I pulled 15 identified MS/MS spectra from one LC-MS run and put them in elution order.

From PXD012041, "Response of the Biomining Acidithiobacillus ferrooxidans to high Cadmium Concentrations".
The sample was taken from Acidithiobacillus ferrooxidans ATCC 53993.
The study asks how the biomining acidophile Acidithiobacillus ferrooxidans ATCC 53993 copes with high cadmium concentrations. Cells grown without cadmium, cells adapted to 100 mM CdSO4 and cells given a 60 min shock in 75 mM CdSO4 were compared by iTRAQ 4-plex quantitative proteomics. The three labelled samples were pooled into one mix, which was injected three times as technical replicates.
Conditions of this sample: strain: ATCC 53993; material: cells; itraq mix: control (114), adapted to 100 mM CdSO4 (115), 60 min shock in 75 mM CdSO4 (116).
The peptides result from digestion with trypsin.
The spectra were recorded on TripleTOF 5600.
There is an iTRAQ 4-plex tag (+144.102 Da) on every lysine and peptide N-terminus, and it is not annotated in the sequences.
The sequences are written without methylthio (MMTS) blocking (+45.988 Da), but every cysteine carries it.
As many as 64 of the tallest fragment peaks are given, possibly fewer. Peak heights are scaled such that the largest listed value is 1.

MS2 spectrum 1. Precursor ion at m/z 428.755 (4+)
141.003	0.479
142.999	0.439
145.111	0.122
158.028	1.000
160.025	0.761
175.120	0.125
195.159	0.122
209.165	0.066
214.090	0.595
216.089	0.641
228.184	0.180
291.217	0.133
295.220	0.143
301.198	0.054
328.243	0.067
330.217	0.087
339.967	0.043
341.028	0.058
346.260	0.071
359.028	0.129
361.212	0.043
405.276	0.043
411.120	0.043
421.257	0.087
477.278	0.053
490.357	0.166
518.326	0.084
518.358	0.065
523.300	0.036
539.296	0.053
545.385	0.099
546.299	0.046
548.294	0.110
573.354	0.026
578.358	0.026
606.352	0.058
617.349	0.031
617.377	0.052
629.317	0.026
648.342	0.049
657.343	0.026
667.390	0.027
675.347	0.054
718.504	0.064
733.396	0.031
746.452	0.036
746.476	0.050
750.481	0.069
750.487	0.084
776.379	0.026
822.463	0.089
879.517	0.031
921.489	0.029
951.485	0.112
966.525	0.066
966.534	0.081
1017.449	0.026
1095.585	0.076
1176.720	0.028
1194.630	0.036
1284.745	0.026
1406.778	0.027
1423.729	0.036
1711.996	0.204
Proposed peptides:
1. KTVESEGKFVR, 0.90
PTMs: only the fixed ones
Annotation: 145.111 [cleaved tag] | 175.120 [y1] | 421.257 [y3] | 490.357 [a2] | 518.358 [b2] | 539.296 [y8-H2O++] | 548.294 [y8++] | 746.476 [b4] | 750.481 [y5] | 879.517 [y6] | 966.534 [y7] | 1095.585 [y8]

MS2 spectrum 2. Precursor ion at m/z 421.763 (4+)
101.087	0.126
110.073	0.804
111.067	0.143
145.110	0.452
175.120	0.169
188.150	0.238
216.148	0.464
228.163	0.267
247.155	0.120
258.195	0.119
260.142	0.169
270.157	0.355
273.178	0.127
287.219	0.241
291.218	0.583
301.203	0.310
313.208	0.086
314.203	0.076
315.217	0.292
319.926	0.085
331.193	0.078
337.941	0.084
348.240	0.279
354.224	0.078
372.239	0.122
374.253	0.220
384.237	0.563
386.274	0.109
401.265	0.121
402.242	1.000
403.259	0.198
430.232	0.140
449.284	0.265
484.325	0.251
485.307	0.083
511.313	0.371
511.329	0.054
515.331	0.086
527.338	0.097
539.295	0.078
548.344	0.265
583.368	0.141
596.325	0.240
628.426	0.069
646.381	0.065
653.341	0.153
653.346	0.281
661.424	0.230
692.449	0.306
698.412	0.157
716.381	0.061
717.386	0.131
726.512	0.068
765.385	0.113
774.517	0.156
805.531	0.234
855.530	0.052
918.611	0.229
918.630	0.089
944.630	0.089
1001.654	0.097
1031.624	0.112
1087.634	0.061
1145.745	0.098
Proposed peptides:
1. AVSHGGILIKEK, 0.99
PTMs: only the fixed ones
Annotation: 110.073 [immonium H] | 145.110 [cleaved tag] | 188.150 [a1] | 216.148 [b1] | 270.157 [b4++] | 287.219 [a2] | 291.218 [y1] | 315.217 [b2] | 374.253 [a3] | 384.237 [b3-H2O] | 402.242 [b3] | 515.331 [internal IKE] | 539.295 [b4] | 596.325 [b5] | 653.346 [b6] | 692.449 [y3] | 805.531 [y4] | 918.630 [y5] | 1145.745 [y8]

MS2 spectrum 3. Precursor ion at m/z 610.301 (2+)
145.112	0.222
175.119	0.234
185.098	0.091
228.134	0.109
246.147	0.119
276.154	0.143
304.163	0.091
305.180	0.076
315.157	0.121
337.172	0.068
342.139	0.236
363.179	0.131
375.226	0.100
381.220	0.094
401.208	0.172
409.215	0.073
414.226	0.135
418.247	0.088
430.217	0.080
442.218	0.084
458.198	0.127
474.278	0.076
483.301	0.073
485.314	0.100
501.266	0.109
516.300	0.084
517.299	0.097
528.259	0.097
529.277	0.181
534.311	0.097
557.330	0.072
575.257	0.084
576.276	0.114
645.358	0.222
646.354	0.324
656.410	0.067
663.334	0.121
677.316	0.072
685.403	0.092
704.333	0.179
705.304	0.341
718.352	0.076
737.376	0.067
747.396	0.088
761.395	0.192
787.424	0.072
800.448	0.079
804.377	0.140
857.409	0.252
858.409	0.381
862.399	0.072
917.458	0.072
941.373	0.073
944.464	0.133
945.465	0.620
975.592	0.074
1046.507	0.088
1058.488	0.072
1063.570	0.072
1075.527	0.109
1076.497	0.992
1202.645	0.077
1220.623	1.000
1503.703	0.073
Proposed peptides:
1. MSPDEVLER, 0.90
PTMs: only the fixed ones
Annotation: 175.119 [y1] | 276.154 [b1] | 304.163 [y2] | 363.179 [b2] | 442.218 [b3-H2O] | 575.257 [b4] | 645.358 [y5] | 944.464 [y8]

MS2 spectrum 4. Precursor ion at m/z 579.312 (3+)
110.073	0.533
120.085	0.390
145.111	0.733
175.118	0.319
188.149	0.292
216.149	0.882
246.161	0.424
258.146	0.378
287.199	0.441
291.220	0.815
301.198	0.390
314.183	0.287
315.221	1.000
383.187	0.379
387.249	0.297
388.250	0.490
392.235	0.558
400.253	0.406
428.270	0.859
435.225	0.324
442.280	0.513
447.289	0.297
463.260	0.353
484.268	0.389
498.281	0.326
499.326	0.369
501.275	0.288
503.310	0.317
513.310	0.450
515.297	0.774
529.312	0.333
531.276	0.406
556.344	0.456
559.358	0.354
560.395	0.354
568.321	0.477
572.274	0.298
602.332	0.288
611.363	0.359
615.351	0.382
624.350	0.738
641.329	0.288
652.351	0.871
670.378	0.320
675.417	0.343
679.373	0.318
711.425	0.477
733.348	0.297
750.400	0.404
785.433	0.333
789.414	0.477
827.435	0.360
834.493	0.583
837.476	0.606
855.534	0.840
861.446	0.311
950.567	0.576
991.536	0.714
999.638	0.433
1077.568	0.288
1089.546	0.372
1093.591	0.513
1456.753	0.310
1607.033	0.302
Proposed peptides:
1. AVIAGM(ox)NPM(ox)DLKR, 0.90
PTMs: oxidation on M6 and oxidation on M9
Annotation: 175.118 [y1] | 188.149 [a1] | 216.149 [b1] | 315.221 [b2] | 499.326 [b4] | 556.344 [b5] | 560.395 [y3] | 675.417 [y4]

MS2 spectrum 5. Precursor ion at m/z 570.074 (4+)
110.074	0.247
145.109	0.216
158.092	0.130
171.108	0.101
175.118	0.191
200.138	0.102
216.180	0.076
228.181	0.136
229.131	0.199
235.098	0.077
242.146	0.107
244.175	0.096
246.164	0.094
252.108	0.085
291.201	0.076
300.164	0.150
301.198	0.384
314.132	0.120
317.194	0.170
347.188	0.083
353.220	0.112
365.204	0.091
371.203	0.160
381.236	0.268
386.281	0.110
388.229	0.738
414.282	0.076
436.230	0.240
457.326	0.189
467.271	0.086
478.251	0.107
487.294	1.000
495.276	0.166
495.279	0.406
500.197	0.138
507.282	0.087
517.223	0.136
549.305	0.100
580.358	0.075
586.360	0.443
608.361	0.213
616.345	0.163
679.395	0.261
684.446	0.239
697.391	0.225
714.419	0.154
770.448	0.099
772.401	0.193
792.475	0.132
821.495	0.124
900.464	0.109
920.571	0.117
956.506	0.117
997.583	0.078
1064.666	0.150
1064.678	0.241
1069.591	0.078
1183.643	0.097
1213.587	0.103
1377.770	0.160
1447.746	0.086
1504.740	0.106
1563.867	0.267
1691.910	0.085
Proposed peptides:
1. VHNLALKPTDADQVVAAAR, 0.99
PTMs: only the fixed ones
Annotation: 110.074 [immonium H] | 145.109 [cleaved tag] | 158.092 [y1-NH3] | 175.118 [y1] | 216.180 [a1] | 229.131 [y2-NH3] | 244.175 [b1] | 252.108 [internal HN] | 300.164 [y3-NH3] | 314.132 [internal PTD] | 317.194 [y3] | 371.203 [y4-NH3] | 381.236 [b2] | 388.229 [y4] | 436.230 [internal HNLA] | 457.326 [internal ALK] | 478.251 [b3-NH3] | 487.294 [y5] | 495.279 [b3] | 500.197 [internal PTDAD] | 586.360 [y6] | 608.361 [b4] | 679.395 [b5] | 697.391 [y7-NH3] | 714.419 [y7] | 792.475 [b6] | 1064.678 [b7] | 1563.867 [b12] | 1691.910 [b13]

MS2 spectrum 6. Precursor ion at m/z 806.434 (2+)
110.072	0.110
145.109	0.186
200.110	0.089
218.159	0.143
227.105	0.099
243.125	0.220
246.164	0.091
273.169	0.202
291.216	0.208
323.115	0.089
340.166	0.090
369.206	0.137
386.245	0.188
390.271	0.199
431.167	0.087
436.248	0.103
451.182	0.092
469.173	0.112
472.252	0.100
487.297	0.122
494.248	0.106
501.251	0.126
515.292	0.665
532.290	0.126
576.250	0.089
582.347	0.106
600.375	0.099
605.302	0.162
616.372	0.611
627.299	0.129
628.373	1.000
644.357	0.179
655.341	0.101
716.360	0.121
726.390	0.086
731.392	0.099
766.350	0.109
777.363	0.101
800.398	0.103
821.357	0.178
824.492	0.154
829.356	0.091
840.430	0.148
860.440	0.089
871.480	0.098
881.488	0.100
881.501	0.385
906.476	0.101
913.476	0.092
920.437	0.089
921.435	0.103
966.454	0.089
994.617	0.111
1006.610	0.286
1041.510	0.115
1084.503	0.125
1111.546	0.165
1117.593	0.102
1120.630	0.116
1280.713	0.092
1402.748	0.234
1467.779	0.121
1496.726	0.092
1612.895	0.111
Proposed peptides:
1. QLEIPVGLSGAAAQGG, 0.90
PTMs: only the fixed ones
Annotation: 145.109 [cleaved tag] | 273.169 [b1] | 386.245 [b2] | 487.297 [a3] | 515.292 [b3] | 600.375 [a4] | 628.373 [b4] | 824.492 [b6] | 881.501 [b7] | 994.617 [b8] | 1120.630 [b10-H2O] | 1280.713 [b12]

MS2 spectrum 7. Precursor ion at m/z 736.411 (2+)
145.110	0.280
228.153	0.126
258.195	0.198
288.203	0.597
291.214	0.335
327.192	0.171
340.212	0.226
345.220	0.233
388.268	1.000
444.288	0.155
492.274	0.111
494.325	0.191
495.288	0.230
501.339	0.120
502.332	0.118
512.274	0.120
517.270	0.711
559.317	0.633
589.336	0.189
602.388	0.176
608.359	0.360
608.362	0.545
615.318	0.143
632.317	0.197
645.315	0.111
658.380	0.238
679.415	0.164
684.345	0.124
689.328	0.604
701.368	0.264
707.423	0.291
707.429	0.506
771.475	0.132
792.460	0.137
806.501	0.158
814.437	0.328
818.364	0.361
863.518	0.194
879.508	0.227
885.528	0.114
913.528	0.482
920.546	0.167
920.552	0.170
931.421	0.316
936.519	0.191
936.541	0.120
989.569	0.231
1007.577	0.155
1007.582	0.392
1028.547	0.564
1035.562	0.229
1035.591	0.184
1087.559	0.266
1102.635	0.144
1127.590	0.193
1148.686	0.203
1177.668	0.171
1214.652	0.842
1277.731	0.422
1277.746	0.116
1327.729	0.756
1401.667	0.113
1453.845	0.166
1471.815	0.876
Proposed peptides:
1. LSVDVLNLANNR, 0.99
PTMs: only the fixed ones
Annotation: 145.110 [cleaved tag] | 258.195 [b1] | 345.220 [b2] | 444.288 [b3] | 559.317 [b4] | 658.380 [b5] | 684.345 [y6-NH3] | 701.368 [y6] | 771.475 [b6] | 814.437 [y7] | 885.528 [b7] | 913.528 [y8] | 1028.547 [y9] | 1214.652 [y11]

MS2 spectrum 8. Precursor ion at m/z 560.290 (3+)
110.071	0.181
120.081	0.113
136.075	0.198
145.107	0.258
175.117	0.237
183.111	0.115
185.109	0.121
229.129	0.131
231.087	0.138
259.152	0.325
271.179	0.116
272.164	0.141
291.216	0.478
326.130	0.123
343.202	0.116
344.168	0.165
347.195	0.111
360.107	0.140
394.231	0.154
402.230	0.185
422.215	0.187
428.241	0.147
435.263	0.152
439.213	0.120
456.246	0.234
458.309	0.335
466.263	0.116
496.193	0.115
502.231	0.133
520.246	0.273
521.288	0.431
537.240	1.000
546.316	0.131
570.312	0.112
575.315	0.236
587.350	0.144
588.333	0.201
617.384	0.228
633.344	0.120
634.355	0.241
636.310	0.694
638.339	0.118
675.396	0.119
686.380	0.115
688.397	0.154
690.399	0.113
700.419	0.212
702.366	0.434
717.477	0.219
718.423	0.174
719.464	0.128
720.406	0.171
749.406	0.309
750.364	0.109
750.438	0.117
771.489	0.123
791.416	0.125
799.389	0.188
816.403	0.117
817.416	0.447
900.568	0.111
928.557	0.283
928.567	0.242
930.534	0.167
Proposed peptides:
1. M(ox)LDISAAEIVETAR, 0.90
PTMs: oxidation on M1
Annotation: 175.117 [y1] | 229.129 [y2-NH3] | 520.246 [b3] | 575.315 [y5] | 633.344 [b4] | 688.397 [y6] | 702.366 [b5-H2O] | 791.416 [b6]

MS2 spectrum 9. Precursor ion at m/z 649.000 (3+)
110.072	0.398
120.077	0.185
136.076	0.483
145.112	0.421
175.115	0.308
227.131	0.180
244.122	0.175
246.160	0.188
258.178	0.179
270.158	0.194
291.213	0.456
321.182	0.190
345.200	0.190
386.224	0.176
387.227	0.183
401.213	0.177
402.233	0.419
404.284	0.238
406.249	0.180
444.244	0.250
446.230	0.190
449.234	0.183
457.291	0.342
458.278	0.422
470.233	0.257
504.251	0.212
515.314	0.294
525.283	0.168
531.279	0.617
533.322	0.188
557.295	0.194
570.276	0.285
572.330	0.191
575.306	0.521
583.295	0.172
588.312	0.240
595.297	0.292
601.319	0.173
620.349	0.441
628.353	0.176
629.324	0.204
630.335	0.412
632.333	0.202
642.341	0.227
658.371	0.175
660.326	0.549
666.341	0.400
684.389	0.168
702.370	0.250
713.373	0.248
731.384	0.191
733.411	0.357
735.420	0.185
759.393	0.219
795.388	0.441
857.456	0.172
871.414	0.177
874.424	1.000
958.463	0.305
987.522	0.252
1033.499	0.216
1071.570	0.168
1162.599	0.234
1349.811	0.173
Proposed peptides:
1. TVADEVDLYEAAYSVR, 0.90
PTMs: only the fixed ones
Annotation: 136.076 [immonium Y] | 175.115 [y1] | 246.160 [b1] | 531.279 [b4] | 632.333 [a5] | 660.326 [b5] | 666.341 [y6] | 759.393 [b6] | 795.388 [y7] | 874.424 [b7] | 958.463 [y8] | 987.522 [b8]

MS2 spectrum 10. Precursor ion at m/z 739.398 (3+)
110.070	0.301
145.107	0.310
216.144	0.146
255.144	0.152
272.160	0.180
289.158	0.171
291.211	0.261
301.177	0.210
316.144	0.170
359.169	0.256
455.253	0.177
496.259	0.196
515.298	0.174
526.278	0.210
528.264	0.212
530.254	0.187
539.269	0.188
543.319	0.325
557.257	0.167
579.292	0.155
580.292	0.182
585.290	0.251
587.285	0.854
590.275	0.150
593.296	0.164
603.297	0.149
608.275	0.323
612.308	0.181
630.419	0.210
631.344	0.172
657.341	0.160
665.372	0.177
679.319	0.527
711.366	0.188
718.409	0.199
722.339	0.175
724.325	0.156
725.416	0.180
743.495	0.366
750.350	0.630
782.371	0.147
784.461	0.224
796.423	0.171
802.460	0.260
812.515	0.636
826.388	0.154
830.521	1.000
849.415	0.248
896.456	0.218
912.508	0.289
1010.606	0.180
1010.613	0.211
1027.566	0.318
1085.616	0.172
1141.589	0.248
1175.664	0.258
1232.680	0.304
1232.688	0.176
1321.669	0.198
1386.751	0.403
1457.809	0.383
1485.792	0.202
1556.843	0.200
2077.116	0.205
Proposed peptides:
1. KVNLSPTM(ox)GPGVAVDLSGLG, 0.90
PTMs: oxidation on M8
Annotation: 145.107 [cleaved tag] | 630.419 [b3] | 665.372 [b10++] | 743.495 [b4] | 812.515 [b5-H2O] | 830.521 [b5] | 1010.613 [b7-H2O] | 1175.664 [b8] | 1232.688 [b9] | 1386.751 [b11] | 1556.843 [b13]

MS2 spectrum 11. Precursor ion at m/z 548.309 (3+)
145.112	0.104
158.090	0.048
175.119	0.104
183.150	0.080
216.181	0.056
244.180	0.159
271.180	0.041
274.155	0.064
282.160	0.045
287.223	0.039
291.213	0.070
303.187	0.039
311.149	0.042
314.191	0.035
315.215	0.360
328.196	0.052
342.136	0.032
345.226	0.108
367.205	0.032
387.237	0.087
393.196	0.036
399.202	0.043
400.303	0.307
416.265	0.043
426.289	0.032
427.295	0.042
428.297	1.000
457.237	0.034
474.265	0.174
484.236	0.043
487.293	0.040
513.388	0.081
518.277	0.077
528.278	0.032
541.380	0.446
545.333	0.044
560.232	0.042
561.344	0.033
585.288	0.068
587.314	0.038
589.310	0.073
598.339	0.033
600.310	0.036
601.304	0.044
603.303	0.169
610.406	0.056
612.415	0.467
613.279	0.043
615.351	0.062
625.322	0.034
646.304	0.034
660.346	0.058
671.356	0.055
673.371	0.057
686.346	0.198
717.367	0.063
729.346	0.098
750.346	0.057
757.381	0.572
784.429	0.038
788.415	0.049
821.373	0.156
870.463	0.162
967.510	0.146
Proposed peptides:
1. VALIAPIAM(ox)EEGLR, 0.99
PTMs: oxidation on M9
Annotation: 158.090 [y1-NH3] | 175.119 [y1] | 216.181 [a1] | 244.180 [b1] | 271.180 [y2-NH3] | 287.223 [a2] | 315.215 [b2] | 328.196 [y3-NH3] | 345.226 [y3] | 400.303 [a3] | 428.297 [b3] | 457.237 [y4-NH3] | 474.265 [y4] | 513.388 [a4] | 541.380 [b4] | 585.288 [y5-H2O] | 603.303 [y5] | 612.415 [b5] | 686.346 [y6-CH4SO] | 750.346 [y6] | 757.381 [y7-CH4SO] | 821.373 [y7] | 870.463 [y8-CH4SO]

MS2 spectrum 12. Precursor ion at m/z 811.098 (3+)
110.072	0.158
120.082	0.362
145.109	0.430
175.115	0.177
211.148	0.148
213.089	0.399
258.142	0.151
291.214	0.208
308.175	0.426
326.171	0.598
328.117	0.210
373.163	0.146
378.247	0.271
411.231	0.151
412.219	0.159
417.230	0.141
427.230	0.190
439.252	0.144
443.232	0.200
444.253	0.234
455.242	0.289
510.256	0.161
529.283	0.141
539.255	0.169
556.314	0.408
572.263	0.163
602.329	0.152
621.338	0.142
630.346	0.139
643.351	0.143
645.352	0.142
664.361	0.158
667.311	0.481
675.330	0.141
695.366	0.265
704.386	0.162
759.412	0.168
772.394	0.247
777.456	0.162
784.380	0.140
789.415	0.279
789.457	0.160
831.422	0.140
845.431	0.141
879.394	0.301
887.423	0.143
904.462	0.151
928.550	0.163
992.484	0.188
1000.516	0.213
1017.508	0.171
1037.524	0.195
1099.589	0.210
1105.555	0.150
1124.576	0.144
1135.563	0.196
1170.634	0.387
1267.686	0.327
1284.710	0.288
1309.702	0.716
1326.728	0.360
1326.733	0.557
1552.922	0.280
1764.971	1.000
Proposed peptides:
1. YFPDPDLLPLVLDESRIER, 0.90
PTMs: only the fixed ones
Annotation: 120.082 [immonium F] | 145.109 [cleaved tag] | 213.089 [internal PD] | 308.175 [b1] | 326.171 [internal PDL] | 439.252 [internal PDLL] | 455.242 [b2] | 556.314 [y4-NH3] | 643.351 [y5-NH3] | 667.311 [b4] | 772.394 [y6-NH3] | 789.415 [y6] | 879.394 [b6] | 887.423 [y7-NH3] | 904.462 [y7] | 992.484 [b7] | 1000.516 [y8-NH3] | 1099.589 [y9-NH3] | 1105.555 [b8] | 1309.702 [y11-NH3] | 1326.733 [y11] | 1552.922 [y13] | 1764.971 [y15]

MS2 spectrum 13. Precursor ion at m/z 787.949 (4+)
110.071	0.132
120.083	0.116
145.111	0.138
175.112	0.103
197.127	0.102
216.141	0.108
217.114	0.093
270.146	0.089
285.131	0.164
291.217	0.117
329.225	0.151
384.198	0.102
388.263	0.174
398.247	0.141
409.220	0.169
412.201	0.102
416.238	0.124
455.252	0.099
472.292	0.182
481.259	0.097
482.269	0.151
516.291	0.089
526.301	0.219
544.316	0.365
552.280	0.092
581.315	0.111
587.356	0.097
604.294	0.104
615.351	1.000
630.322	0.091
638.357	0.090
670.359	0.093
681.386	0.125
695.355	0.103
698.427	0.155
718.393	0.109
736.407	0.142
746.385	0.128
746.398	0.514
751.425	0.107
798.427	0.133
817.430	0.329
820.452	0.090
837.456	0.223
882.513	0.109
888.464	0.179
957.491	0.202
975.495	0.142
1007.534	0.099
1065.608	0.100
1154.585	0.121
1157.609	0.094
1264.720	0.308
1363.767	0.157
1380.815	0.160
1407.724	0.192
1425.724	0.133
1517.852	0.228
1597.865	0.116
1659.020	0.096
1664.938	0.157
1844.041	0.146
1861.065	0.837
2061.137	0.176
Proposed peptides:
1. AISQAMAASLSIPVFHVTVQVRPEALIR, 0.90
PTMs: only the fixed ones
Annotation: 110.071 [immonium H] | 197.127 [internal PV] | 216.141 [b1] | 285.131 [internal FH] | 329.225 [b2] | 384.198 [internal VFH] | 388.263 [a3] | 398.247 [b3-H2O] | 482.269 [internal VRPE] | 526.301 [b4-H2O] | 544.316 [b4] | 587.356 [a5] | 615.351 [b5] | 681.386 [y6-NH3] | 718.393 [a6] | 746.398 [b6] | 817.430 [b7] | 882.513 [y15++] | 888.464 [b8] | 957.491 [b9-H2O] | 975.495 [b9] | 1157.609 [b11-H2O] | 1264.720 [y11-NH3] | 1380.815 [y12] | 1664.938 [y14] | 1844.041 [y16-NH3] | 1861.065 [y16]

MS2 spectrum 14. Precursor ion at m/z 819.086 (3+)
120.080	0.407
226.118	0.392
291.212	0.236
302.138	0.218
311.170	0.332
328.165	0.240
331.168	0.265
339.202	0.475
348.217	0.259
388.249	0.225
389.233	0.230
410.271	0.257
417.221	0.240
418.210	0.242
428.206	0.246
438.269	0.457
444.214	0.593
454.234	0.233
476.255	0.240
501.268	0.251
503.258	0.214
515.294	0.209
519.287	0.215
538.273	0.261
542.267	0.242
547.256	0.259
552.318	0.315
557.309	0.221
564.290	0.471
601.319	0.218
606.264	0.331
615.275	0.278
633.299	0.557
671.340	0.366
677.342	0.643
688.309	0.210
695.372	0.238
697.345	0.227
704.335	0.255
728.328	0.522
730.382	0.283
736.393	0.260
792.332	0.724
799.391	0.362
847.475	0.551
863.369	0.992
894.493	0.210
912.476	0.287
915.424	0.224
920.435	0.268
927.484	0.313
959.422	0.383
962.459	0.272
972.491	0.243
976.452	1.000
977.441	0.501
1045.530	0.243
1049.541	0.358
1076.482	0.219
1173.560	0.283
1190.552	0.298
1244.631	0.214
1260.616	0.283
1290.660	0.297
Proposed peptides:
1. AM(ox)ENADALVDALSPQLVIPVND, 0.90
PTMs: oxidation on M2
Annotation: 311.170 [internal PVN] | 339.202 [internal PQL] | 438.269 [internal PQLV] | 444.214 [y4] | 542.267 [b4-CH4SO] | 606.264 [b4] | 728.328 [b6-CH4SO] | 792.332 [b6] | 863.369 [b7] | 959.422 [b8-NH3] | 976.452 [b8] | 1190.552 [b10]

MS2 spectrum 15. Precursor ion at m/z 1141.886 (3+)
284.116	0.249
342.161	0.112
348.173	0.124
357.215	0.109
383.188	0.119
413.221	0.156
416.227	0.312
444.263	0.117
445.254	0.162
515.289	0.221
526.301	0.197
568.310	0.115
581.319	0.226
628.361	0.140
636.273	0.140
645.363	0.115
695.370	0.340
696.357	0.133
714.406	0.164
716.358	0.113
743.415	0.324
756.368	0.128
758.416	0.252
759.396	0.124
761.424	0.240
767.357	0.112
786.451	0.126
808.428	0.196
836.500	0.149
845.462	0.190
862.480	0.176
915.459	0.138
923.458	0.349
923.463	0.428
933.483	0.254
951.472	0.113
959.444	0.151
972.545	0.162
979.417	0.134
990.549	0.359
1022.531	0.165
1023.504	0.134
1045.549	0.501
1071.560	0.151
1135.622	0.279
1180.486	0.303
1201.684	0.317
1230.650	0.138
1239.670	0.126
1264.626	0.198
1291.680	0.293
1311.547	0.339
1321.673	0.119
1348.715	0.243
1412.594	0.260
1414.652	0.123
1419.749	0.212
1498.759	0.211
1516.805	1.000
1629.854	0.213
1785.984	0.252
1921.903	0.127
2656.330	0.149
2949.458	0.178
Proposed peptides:
1. GVDVIDCSSGGMTPDAVIPAGPGFQTPFASAIR, 0.90
PTMs: only the fixed ones
Annotation: 416.227 [b3] | 515.289 [b4] | 743.415 [b6] | 761.424 [y7] | 845.462 [y8-NH3] | 862.480 [y8] | 972.545 [y9-H2O] | 979.417 [b8] | 990.549 [y9] | 1291.680 [y12] | 1311.547 [b12] | 1348.715 [y13] | 1412.594 [b13] | 1419.749 [y14] | 1498.759 [y15-H2O] | 1516.805 [y15] | 1629.854 [y16]